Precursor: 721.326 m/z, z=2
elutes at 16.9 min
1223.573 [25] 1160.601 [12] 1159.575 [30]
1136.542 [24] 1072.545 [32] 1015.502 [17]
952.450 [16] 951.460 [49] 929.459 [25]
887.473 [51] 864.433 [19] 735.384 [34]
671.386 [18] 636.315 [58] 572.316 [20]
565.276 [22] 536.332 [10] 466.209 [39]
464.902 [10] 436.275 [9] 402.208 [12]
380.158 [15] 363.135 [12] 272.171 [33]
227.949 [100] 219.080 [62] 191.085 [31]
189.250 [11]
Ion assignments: 191.085 = a2+; 219.080 = b2+; 363.135 = b4+; 402.208 = y4-CH4SO+; 466.209 = y4+; 565.276 = y5+; 572.316 = y6-CH4SO+; 636.315 = y6+; 671.386 = y7-CH4SO+; 735.384 = y7+; 864.433 = y8+; 951.460 = y9+; 1072.545 = y11-CH4SO+; 1136.542 = y11+; 1159.575 = y12-CH4SO+; 1223.573 = y12+
Call: M(+15.99)ASGQSEVAVGM(+15.99)SR
Confidence: 0.99
Mods: oxidation on M1 and oxidation on M12
Molecular formula: C55H96N18O23S2
Intensity explained: 61%
Bond coverage: 9 of 13
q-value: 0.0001
Residues whose order the peaks leave open: M1-A2, G11-R14

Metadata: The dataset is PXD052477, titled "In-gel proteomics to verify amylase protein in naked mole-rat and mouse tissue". The study covers Mus musculus and Heterocephalus glaber. Recorded for this sample: extract: in-gel tryptic digest. Digestion: trypsin. Instrument = Orbitrap Exploris 480; fragmentation = HCD.